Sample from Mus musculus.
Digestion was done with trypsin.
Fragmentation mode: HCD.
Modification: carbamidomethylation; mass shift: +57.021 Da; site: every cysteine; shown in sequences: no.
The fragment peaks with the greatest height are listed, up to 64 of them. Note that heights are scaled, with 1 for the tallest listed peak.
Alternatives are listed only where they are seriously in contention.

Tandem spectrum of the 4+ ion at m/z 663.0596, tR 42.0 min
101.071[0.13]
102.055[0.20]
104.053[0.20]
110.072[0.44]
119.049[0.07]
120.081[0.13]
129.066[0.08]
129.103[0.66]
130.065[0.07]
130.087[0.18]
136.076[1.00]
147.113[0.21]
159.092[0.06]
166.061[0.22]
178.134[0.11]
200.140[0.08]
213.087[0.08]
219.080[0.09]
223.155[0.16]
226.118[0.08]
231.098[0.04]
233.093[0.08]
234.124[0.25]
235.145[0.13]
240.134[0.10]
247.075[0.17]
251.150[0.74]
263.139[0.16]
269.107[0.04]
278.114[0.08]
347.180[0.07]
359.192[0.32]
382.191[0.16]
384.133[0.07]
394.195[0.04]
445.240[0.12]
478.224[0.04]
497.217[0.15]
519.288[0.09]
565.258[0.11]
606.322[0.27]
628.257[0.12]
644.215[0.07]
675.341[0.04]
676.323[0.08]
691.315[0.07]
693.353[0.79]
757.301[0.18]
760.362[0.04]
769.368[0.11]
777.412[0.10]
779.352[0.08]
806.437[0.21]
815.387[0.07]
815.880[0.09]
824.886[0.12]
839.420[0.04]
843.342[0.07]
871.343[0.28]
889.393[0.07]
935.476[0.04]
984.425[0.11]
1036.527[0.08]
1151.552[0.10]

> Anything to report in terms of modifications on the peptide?
No modification to report.

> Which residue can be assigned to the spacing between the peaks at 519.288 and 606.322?
The two peaks differ by 87.034; this matches serine (S), residue mass 87.032.

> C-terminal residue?
That is lysine (K).

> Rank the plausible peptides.
LHMDMENLQEEKDTEISSTRDK
Match probability: 99%

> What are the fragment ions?
m/z 693.353: y6
m/z 251.150: b2
m/z 129.103: y1-H2O
m/z 110.072: immonium H
m/z 871.343: b7
m/z 606.322: y5
m/z 806.437: y7
m/z 147.113: y1
m/z 104.053: immonium M
m/z 102.055: immonium E
m/z 757.301: b6
m/z 130.087: y1-NH3
m/z 247.075: internal-MD
m/z 223.155: a2
m/z 382.191: b3
m/z 497.217: b4
m/z 101.071: immonium Q
m/z 628.257: b5
m/z 824.886: y14-NH3^2+
m/z 984.425: b8
m/z 769.368: y13^2+
m/z 1151.552: y10
m/z 219.080: internal-MD-CO
m/z 519.288: y4
m/z 1036.527: y9
m/z 676.323: y6-NH3
m/z 213.087: internal-TE-H2O
m/z 347.180: y6^2+
m/z 384.133: internal-HMD
m/z 675.341: y6-H2O
m/z 760.362: y13-H2O^2+
m/z 231.098: internal-TE
m/z 935.476: y8
m/z 269.107: internal-HM

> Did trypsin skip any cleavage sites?
No cut occurred after K12 and R20, so the count is 2.

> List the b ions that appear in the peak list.
b2, b3, b4, b5, b6, b7 and b8.

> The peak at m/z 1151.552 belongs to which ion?
It is y10 at m/z 1151.552: the last 10 residues (DTEISSTRDK), charge 1+.

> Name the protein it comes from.
Sarcolemmal membrane-associated protein (Slmap, Q3URD3), residues 572 to 593.